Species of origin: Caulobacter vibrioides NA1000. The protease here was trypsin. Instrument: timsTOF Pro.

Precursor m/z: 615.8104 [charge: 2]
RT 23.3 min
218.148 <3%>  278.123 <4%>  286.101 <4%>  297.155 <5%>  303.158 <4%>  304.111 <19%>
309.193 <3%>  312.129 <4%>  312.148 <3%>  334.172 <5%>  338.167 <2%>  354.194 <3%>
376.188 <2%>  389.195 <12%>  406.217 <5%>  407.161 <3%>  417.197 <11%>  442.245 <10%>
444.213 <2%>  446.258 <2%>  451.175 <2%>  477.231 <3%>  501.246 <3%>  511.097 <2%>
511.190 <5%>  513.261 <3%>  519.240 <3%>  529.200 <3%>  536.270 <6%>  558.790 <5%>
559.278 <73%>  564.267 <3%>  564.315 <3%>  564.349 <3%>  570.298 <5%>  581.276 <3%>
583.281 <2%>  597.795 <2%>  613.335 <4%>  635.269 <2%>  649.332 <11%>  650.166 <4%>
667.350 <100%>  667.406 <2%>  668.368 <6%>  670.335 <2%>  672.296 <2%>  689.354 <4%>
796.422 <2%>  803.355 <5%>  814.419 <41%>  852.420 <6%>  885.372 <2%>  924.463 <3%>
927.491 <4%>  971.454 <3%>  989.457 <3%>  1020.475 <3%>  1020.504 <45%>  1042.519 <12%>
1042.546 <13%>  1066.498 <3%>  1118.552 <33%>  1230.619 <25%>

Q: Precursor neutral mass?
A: That works out to 1229.606 Da: (m/z − 1.00728) × 2.

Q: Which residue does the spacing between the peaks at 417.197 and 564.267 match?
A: Gap 147.070: phenylalanine (F), residue mass 147.068.

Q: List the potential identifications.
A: {"STDLFPQAHSK": "99%"}

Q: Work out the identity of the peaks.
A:
| m/z | ion |
|---|---|
| 286.101 | b3-H2O |
| 297.155 | internal PQA |
| 304.111 | b3 |
| 376.188 | internal DLF |
| 417.197 | b4 |
| 442.245 | y4 |
| 477.231 | internal TDLF |
| 513.261 | y9-NH3 2+ |
| 536.270 | a5 |
| 564.267 | b5 |
| 570.298 | y5 |
| 649.332 | y6-H2O |
| 667.350 | y6 |
| 796.422 | y7-H2O |
| 814.419 | y7 |
| 927.491 | y8 |
| 1042.519 | y9 |
| 1066.498 | b10-H2O |